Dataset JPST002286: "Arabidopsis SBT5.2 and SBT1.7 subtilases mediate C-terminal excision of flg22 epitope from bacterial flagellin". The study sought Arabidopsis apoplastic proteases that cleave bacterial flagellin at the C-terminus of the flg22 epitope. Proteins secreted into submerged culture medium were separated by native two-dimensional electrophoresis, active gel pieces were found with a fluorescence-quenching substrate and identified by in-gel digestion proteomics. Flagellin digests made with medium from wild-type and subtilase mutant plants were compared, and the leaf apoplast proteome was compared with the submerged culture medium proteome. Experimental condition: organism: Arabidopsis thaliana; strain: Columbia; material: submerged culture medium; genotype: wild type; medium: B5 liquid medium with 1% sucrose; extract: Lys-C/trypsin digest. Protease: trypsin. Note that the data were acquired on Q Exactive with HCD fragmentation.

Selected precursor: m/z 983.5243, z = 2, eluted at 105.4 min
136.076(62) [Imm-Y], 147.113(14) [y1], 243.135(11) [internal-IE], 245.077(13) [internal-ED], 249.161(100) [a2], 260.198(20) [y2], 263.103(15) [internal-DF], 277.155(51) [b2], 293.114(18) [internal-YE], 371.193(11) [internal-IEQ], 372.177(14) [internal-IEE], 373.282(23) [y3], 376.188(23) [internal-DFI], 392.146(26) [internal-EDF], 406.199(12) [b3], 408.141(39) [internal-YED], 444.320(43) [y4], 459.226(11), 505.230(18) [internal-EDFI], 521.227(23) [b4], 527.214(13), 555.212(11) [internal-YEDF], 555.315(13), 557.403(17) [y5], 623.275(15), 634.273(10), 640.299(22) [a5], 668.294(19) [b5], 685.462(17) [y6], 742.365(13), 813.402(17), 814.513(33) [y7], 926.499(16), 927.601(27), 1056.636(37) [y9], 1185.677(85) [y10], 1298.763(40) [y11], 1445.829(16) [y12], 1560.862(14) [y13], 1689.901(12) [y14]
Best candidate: LYEDFIEEIEQIALLK
Probability correct: 99%
Modified residues: none | Formula: C92H144N18O29 | Calculated monoisotopic mass: 1965.0347 Da | Explained intensity: 86% | Order not shown by the fragments: L1-Y2, E8-I9